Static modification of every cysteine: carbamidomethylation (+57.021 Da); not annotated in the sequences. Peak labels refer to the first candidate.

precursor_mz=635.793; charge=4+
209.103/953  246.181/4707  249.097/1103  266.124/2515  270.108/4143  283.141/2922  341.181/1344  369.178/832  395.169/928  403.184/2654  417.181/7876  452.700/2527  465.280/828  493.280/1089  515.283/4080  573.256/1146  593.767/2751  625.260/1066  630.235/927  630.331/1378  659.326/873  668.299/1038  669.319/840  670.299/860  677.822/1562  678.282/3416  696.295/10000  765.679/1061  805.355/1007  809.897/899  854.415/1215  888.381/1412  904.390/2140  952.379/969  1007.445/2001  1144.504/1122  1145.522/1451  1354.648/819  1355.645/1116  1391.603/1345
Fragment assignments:
246.181 y2 +VK
515.283 y5 +PGD
1007.445 y10
1144.504 y11 +H
1354.648 y13 +PL
677.822 y13^2
854.415 y17^2
266.124 b2 +HQ
395.169 b3 +E
625.260 b5 +ET
696.295 b6 +A
417.181 b7^2 +H
904.390 b8 +A
452.700 b8^2
593.767 b11^2 +PGQ
669.319 y13-NH3^2
809.897 y16-H2O^2
249.097 b2-NH3
678.282 b6-H2O
668.299 a6
209.103 int. AH
270.108 int. PGD
283.141 int. PGQ
369.178 int. PGDV
493.280 int. PGQPL
1355.645 y13 M+1
Candidates: {"HQEETAHAPGQPLHCSTGSPGDVK": "99%"}
PTMs: only the fixed ones; Elemental formula: C105H162N34O38S; Theoretical neutral mass: 2539.1510 Da; Share of listed intensity explained: 79%; Measured neutral mass: 2539.143 Da; Order taken from the database: H1-Q2, E4-T5, P9-Q11, P12-L13, C15-S19, P20-D22, V23-K24

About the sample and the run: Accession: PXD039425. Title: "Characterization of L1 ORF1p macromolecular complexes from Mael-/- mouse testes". Derived from Mus musculus. Sample conditions: strain: C57BL/6; material: testis extract; genotype: Mael knockout; time: 3 months of age; treatment: anti-ORF1p immunoprecipitation; extract: 300 mM KCl wash; rnase treatment: none. Digestion protease: trypsin. Spectra were recorded on Q Exactive using HCD fragmentation.